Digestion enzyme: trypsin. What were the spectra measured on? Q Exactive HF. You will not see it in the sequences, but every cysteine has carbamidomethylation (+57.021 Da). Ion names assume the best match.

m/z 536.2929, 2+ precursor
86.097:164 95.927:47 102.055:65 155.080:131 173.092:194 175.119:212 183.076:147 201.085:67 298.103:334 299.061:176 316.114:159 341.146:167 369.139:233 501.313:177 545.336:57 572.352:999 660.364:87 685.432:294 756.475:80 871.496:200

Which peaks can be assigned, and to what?
175.12 = y1 | 501.31 = y4 | 572.35 = y5 | 685.43 = y6 | 756.48 = y7 | 871.50 = y8 | 201.09 = b2 | 316.11 = b3 | 183.08 = b2-H2O | 298.10 = b3-H2O | 369.14 = b4-H2O | 102.06 = a1 | 173.09 = a2 | 86.10 = immonium L/I

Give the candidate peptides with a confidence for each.
  EADAIAQVVR 99%

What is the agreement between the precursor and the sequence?
Using the theoretical m/z of 536.2933, one obtains an error of -0.7 ppm.

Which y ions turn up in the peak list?
y1, y4, y5, y6, y7 and y8.

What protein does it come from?
Ribosome-binding ATPase YchF (ychF, A0A147ETC6, Microbacterium testaceum), residues 96 to 105; it is shared, with other genes numbering 1.

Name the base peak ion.
m/z 572.352 is assigned as y5, that is, the last 5 residues (AQVVR), charge 1+.